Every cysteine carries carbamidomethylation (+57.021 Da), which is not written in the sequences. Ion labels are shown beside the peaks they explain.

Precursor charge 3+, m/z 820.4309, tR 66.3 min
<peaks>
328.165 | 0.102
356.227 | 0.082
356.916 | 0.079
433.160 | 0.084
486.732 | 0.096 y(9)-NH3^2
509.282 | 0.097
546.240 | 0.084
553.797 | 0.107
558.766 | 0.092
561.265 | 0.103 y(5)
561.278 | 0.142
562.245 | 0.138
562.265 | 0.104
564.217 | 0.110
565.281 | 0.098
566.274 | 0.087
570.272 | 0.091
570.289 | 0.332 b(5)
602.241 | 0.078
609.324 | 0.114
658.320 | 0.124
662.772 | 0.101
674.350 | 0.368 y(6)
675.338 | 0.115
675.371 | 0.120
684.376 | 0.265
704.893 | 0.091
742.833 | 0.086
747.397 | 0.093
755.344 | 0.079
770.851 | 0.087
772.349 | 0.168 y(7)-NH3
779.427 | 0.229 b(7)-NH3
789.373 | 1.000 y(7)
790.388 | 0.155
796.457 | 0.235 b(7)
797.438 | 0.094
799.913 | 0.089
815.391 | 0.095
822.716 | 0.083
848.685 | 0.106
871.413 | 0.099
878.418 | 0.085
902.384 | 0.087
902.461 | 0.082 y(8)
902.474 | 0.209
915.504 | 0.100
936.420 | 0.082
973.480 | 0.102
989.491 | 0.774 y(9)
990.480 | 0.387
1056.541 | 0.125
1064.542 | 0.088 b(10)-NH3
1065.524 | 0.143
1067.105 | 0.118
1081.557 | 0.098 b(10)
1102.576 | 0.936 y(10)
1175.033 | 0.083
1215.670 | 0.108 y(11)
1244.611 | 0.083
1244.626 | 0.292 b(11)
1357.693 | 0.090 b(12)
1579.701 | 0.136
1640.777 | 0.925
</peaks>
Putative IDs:
* LNVNELINGNYLISLDLDNGQK (90%)
Modifications: none
Molecular formula: C107H175N29O37
Precursor mass error: +0.2 ppm
Bond coverage: 10 of 21
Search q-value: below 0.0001

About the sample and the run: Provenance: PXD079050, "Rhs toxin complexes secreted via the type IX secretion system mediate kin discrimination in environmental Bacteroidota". Organism of origin: Chryseobacterium nematophagum. The peptides come from proteins digested with trypsin. The peptides were measured on timsTOF HT.